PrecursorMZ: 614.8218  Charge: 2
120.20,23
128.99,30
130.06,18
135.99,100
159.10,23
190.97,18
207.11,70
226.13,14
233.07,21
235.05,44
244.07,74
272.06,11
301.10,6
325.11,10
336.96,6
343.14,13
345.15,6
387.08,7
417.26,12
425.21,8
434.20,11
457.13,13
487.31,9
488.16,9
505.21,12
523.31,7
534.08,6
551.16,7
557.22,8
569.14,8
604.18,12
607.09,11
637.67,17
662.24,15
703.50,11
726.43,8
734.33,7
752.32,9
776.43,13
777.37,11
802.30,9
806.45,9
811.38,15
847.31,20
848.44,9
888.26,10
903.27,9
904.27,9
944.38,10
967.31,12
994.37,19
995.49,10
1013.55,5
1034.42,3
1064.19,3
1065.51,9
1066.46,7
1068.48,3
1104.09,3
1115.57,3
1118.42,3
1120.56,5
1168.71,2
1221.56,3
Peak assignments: 244.07 [y2]; 343.14 [y3]; 662.24 [y6]; 776.43 [y7]; 847.31 [y8]; 994.37 [y9]; 1065.51 [y10]; 235.05 [b2]; 128.99 [y1-H2O]; 226.13 [y2-H2O]; 325.11 [y3-H2O]; 967.31 [b9-H2O]; 207.11 [a2]; 425.21 [a4]; 120.20 [immonium F]; 848.44 [y8+i]; 995.49 [y9+i]; 1066.46 [y10+i]
Candidate: YAFANFTAVPK
Confidence in the match: confident
Modifications: none | Monoisotopic mass: 1227.6288 Da | Precursor error: +0.2 ppm | Bonds covered: 7 of 10 | Precursor neutral mass: 1227.629 Da | Stretches of unproven order: F6-A8, P10-K11

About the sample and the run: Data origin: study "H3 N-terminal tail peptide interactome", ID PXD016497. The sample originates from Xenopus laevis. The sample: material: egg extract; extract: biotinylated H3.3 N-terminal tail peptide pull-down, streptavidin beads. Digest: trypsin. Acquisition details: instrument Orbitrap Fusion, fragmentation HCD. The fragment scans are low resolution (about ±0.5 m/z).